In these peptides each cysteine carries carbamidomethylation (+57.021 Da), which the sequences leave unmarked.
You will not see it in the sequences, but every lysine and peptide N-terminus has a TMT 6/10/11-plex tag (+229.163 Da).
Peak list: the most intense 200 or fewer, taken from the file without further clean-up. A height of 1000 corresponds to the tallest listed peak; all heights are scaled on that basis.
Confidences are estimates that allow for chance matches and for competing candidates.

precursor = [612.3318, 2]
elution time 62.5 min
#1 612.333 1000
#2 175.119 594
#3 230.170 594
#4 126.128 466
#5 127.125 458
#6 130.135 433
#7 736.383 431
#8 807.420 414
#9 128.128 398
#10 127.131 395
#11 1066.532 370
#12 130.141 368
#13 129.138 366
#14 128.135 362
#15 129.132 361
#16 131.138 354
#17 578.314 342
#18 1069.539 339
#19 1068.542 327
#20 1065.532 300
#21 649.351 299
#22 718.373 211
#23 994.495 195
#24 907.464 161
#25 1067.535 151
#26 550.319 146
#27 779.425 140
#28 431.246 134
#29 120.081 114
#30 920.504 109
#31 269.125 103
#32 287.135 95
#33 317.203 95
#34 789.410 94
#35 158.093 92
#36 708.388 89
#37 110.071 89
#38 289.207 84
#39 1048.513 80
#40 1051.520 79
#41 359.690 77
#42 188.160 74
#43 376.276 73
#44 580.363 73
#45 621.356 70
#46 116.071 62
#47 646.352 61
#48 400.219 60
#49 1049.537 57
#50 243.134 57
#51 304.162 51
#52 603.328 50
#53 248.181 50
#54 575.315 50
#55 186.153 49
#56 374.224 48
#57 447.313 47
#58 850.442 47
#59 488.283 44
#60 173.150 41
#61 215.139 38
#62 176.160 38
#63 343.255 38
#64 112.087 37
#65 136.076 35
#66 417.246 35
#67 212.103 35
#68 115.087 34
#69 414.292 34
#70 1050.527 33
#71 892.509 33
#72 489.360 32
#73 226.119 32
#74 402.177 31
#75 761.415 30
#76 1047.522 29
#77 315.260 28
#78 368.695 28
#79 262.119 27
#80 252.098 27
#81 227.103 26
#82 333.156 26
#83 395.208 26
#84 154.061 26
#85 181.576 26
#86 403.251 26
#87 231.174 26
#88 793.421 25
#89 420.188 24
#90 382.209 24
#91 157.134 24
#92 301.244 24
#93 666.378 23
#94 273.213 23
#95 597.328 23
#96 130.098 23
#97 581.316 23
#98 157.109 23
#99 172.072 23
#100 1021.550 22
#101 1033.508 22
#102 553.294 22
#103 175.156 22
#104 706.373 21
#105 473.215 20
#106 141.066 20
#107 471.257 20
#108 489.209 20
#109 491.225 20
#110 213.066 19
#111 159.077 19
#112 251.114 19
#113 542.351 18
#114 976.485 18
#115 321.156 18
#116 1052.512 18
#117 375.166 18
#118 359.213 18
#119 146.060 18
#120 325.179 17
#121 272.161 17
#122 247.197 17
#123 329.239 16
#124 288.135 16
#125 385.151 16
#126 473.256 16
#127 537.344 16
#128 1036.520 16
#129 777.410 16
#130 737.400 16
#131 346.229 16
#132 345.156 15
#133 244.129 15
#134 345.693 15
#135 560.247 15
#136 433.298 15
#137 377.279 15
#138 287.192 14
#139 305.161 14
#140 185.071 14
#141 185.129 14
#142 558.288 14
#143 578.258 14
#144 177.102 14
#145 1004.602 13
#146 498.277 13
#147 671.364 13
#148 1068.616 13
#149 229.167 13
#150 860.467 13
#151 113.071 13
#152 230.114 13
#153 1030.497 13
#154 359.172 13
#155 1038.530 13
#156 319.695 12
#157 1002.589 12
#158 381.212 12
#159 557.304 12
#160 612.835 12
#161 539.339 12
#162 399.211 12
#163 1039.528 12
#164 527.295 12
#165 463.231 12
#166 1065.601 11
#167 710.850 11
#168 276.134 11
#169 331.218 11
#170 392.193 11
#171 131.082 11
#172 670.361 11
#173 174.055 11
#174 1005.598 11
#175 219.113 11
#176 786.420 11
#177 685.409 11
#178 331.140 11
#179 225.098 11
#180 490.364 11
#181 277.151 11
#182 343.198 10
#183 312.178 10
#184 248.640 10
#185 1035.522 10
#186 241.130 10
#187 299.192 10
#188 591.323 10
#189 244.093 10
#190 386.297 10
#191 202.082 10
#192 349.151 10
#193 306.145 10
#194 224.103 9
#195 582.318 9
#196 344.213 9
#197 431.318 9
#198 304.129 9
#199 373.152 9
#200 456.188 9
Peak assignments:
m/z 112.087: imm. R-NH3
m/z 120.081: imm. F
m/z 126.128: reporter ion
m/z 127.125: reporter ion
m/z 127.131: reporter ion
m/z 128.128: reporter ion
m/z 128.135: reporter ion
m/z 129.132: reporter ion
m/z 129.138: reporter ion
m/z 130.135: reporter ion
m/z 130.141: reporter ion
m/z 131.082: int AS-CO
m/z 131.138: reporter ion
m/z 141.066: int AS-H2O
m/z 157.109: y1-H2O
m/z 157.134: int AL-CO
m/z 158.093: y1-NH3
m/z 159.077: int AS
m/z 175.119: y1
m/z 185.129: int AL
m/z 212.103: int ASA-H2O
m/z 215.139: int LE-CO
m/z 219.113: int FA
m/z 230.114: int ASA
m/z 230.170: whole tag
m/z 231.174: whole tag isotope
m/z 243.134: int LE
m/z 262.119: int GGF
m/z 272.161: int SAL
m/z 276.134: int GFA
m/z 287.135: y2-NH3
m/z 288.135: int FAS-H2O
m/z 289.207: a1
m/z 304.162: y2
m/z 306.145: int FAS
m/z 317.203: b1
m/z 333.156: int GGFA
m/z 343.198: int ASAL
m/z 346.229: a2
m/z 374.224: b2
m/z 400.219: y3-NH3
m/z 403.251: a3
m/z 417.246: y3
m/z 431.246: b3
m/z 471.257: y4-NH3
m/z 488.283: y4
m/z 550.319: a4
m/z 557.304: y5-H2O
m/z 558.288: y5-NH3
m/z 575.315: y5
m/z 578.314: b4
m/z 603.328: precursor-H2O++
m/z 612.333: precursor++
m/z 612.835: precursor++ isotope
m/z 621.356: a5
m/z 646.352: y6
m/z 649.351: b5
m/z 708.388: a6
m/z 718.373: b6-H2O
m/z 736.383: b6
m/z 779.425: a7
m/z 789.410: b7-H2O
m/z 793.421: y7
m/z 807.420: b7
m/z 850.442: y8
m/z 892.509: a8
m/z 907.464: y9
m/z 920.504: b8
Possible identities:
* SGGFASALER 99%
Mods: only the fixed ones
Formula: C50[13C]4H87N14[15N]O17
Calculated mass: 1222.6509 Da
Error: -1.5 ppm
Explained intensity: 69%
Bonds covered: 9 of 9
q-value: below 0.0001
Protein's organism: Mus musculus
Measured neutral mass: 1222.649 Da

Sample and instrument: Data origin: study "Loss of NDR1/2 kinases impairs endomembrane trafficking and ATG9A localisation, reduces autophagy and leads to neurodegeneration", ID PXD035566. Sampled organism(s): Mus musculus. The proteins had been digested by trypsin. Instrument: Orbitrap Eclipse, HCD.